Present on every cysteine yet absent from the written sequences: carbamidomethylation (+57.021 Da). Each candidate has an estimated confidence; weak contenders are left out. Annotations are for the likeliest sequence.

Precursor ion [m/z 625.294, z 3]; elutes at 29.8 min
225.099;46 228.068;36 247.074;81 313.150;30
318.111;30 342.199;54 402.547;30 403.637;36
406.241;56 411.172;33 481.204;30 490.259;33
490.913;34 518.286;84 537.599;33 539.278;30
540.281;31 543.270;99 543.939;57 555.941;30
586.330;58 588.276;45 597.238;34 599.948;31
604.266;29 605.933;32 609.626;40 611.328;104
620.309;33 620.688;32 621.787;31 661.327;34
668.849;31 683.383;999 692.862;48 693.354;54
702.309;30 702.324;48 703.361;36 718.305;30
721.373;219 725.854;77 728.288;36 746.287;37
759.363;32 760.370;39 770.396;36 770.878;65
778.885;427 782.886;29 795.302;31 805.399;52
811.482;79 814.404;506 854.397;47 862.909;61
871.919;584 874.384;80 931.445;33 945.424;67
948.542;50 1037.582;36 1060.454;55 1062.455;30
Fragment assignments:
int(SH)	225.099
b2	247.074
int(PGGT)	313.150
b3	318.111
y7++	342.199
y8++	406.241
y10++	518.286
y15+++	543.270
y6	586.330
y11++	611.328
y7	683.383
y12++	692.862
y13++	721.373
y14++	778.885
y15-H2O++	805.399
y8	811.482
y15++	814.404
y16-H2O++	862.909
y16++	871.919
y9	948.542
Candidate: MDAN[Deamidated]GYWSHKPGGTPVR
Estimated confidence: near certain
Modifications: deamidation on N4
Molecular formula: C82H120N24O25S
Share of listed intensity explained: 68%
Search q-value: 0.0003
Precursor neutral mass: 1872.860 Da
Order not shown by the fragments: G12-R17

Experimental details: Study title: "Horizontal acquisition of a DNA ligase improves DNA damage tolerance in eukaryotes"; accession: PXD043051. The analysed material came from Adineta vaga. Conditions of this sample: material: whole animal soluble protein extract. The enzyme used for digestion was trypsin. These spectra were measured on timsTOF Pro.